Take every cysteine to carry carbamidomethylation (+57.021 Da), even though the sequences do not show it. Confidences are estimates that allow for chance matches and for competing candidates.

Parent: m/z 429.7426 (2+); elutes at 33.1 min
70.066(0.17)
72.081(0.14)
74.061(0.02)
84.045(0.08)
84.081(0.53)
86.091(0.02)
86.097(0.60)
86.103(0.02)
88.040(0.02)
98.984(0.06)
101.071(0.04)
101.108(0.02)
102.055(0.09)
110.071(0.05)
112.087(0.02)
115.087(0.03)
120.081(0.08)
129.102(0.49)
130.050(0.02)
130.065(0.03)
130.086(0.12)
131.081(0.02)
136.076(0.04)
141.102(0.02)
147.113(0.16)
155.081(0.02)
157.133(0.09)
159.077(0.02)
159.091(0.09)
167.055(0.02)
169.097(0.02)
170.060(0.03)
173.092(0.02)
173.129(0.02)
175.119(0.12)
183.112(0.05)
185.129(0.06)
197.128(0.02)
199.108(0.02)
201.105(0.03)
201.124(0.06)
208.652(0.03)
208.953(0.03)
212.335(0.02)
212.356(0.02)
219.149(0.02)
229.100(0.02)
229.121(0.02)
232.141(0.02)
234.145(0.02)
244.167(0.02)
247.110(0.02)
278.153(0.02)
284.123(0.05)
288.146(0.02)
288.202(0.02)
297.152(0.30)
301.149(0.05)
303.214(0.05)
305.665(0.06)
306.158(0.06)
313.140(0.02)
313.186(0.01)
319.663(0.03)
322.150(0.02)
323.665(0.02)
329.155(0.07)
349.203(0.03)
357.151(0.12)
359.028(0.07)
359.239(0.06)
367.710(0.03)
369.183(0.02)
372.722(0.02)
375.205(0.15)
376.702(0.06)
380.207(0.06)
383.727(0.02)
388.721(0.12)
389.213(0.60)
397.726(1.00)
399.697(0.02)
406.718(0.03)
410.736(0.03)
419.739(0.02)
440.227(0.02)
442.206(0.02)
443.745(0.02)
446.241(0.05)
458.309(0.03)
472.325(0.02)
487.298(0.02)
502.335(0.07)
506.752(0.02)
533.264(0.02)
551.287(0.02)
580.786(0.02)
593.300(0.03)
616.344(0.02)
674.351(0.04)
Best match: KNEQALR
Posterior probability: 85%
Alternatives: anything else (prob. 15%)
Elemental formula: C35H63N13O12
Monoisotopic mass: 857.4719 Da
Error: -1.5 ppm
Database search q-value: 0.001
Species: Mus musculus
Observed mass: 857.471 Da
Residues the ladder does not order: K1-N2
Peak identities:
84.045,imm E-H2O
84.081,imm K-NH3
86.097,imm L/I
101.071,imm Q
101.108,a_1
102.055,imm E
112.087,imm R-NH3
175.119,y_1
288.202,y_2
359.239,y_3
487.298,y_4
616.344,y_5
Probable co-eluting peptide: KGDWKDLAPMK [z=3] - y_1 147.113, y_2 278.153, b_3 301.149, y_3 375.205, y_4 446.241, y_6 674.351

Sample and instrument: Material from Mus musculus was analysed. Proteolysis was carried out with trypsin. MS2 spectra: HCD, acquired on Q Exactive HF.